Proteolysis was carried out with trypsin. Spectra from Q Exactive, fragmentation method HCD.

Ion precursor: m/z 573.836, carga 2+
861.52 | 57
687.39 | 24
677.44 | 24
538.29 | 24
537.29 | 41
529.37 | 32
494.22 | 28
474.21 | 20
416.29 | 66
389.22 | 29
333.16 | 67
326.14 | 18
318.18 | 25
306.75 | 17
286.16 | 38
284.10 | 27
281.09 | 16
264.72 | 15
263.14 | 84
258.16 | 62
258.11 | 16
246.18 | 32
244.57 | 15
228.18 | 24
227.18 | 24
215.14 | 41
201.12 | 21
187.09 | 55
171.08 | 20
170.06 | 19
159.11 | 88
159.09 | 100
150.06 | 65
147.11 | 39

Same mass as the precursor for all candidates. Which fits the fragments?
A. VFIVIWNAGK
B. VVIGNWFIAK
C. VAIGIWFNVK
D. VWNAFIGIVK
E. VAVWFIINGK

(D)
Matched b and y fragment ions: 2 for A, 1 for B, 2 for C, 6 for D and 2 for E.

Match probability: 99%
Marked peaks:
* 159.09 = immonium W
* 333.16 = NAF internal
* 416.29 = y4
* 258.16 = a2
* 861.52 = y8
* 147.11 = y1
* 286.16 = b2
* 529.37 = y5
* 246.18 = y2
* 389.22 = AFIG internal
* 318.18 = FIG internal